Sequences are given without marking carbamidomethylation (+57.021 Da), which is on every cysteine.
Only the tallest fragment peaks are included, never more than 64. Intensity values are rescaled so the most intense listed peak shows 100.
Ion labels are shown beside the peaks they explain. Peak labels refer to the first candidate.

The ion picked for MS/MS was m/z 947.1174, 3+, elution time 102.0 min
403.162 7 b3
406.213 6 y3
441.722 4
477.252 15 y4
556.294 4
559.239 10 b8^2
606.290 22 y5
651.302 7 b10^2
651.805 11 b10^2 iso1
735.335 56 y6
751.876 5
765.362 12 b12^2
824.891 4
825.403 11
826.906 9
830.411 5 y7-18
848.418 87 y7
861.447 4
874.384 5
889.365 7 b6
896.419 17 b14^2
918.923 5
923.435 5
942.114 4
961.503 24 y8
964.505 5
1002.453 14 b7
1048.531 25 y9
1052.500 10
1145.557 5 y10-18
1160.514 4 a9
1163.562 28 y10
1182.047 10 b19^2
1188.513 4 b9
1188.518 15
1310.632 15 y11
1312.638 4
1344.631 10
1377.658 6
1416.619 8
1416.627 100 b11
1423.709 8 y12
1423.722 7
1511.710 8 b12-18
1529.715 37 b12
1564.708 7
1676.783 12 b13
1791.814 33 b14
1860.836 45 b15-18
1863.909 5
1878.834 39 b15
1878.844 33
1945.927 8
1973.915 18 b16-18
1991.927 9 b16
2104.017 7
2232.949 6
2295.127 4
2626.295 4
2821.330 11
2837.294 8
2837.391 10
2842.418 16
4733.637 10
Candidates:
- CELYHWIDALDLFDSILEEACVK [very strong, 99%]
Calculated mass: 2838.3245 Da | Bond coverage: 16 of 22 | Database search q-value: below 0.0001 | Protein match: HECT-type E3 ubiquitin transferase (EDS130_LOCUS9267, A0A813YYV3) | Protein positions: 49-71 | Measured neutral mass: 2838.330 Da | Order not shown by the fragments: C1-L3, Y4-W6, C21-K23

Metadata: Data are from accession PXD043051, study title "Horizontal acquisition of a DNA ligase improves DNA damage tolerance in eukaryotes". The sample was obtained from Adineta vaga. Sample details: material: whole animal soluble protein extract. The enzyme used for digestion was trypsin. Instrument | timsTOF Pro.